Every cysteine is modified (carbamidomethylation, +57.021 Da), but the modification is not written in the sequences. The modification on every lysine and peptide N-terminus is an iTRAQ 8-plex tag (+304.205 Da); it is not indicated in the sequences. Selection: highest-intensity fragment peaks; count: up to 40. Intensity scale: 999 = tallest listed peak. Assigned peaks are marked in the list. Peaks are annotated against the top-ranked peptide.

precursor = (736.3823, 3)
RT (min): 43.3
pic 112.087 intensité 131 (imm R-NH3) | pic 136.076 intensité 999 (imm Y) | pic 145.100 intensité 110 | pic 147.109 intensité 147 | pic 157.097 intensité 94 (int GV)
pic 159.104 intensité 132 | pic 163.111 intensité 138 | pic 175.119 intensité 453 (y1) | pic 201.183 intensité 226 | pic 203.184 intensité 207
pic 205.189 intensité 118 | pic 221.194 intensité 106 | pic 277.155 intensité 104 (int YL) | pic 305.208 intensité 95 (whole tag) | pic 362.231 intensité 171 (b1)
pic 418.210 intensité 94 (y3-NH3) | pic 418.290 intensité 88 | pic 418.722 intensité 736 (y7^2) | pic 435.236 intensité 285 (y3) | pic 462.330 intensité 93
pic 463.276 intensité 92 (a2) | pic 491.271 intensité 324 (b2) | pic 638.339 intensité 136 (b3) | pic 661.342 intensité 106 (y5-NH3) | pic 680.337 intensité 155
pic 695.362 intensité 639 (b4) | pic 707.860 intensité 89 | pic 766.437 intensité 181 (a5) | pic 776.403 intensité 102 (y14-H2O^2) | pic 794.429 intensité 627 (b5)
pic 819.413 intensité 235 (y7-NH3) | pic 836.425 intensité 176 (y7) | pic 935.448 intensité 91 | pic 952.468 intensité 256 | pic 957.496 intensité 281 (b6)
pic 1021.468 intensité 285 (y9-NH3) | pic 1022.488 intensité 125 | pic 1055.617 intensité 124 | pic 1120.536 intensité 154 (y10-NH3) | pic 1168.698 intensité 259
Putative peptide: GEFGVYLVSDGTSRPYR (almost certain)
Modifications: only the fixed ones | Precursor mass error: -3.4 ppm | Intensity explained: 73% | Bonds covered: 9 of 16 | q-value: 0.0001 | Observed mass: 2206.125 Da

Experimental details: Sample origin: Capra hircus. Experimental condition: strain: Anhui white goat; material: ovary; itraq mix: prepubertal and pubertal ovaries. Digestion was done with trypsin. Instrument: Q Exactive HF.